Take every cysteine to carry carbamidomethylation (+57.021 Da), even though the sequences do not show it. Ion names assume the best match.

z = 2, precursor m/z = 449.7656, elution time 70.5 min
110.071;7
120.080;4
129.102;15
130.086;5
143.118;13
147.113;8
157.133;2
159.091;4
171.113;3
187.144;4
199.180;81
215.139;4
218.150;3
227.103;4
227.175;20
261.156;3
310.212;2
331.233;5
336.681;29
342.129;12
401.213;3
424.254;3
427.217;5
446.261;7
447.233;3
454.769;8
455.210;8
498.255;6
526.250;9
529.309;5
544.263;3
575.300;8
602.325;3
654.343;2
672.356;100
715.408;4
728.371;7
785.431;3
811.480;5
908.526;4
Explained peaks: y1-H2O at 129.102; y1-NH3 at 130.086; y1 at 147.113; a2 at 199.180; y2 at 218.150; internal-PE at 227.103; b2 at 227.175; y3 at 331.233; y6^2 at 336.681; internal-PED at 342.129; y4 at 446.261; internal-LPED at 455.210; internal-PEDLA at 526.250; y5 at 575.300; y6-H2O at 654.343; y6 at 672.356; y7 at 785.431
Plausible peptides: {"LLPEDLAK": "secure"}
Monoisotopic mass: 897.5171 Da
Cleavages seen: 7 of 7
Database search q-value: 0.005
Precursor neutral mass: 897.517 Da
Order taken from the database: none

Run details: Peptides were generated by digestion with trypsin. Recorded with HCD fragmentation (instrument: Orbitrap Exploris 480).